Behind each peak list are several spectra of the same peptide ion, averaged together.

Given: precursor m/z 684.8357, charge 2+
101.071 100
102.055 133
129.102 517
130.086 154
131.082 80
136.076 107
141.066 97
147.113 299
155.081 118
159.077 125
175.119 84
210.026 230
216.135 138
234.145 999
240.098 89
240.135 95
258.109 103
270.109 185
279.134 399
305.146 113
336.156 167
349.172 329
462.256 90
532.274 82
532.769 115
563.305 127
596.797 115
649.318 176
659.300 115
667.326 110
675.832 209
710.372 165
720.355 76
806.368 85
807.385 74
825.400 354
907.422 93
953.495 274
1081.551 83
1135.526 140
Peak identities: 147.113 [y1]; 234.145 [y2]; 349.172 [y3]; 462.256 [y4]; 563.305 [y5]; 710.372 [y6]; 825.400 [y7]; 953.495 [y8]; 1081.551 [y9]; 649.318 [y11^2]; 159.077 [b2]; 659.300 [b6]; 806.368 [b7]; 907.422 [b8]; 1135.526 [b10]; 129.102 [y1-18]; 130.086 [y1-17]; 216.135 [y2-18]; 807.385 [y7-18]; 532.274 [y9-18^2]; 532.769 [y9-17^2]; 596.797 [y10-18^2]; 141.066 [b2-18]; 270.109 [b3-18]; 131.082 [a2]; 675.832 [prec-18^2]; 240.098 [int. EQ-18]; 258.109 [int. EQ]; 101.071 [immonium Q]; 102.055 [immonium E]
Likeliest peptide: ASEQKDFTIDSK, probability 99%
Mods: none
Chemical formula: C58H93N15O23
Monoisotopic mass: 1367.6569 Da
Matched intensity: 79%

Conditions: Origin (species): Escherichia coli. Fragmentation was carried out by HCD.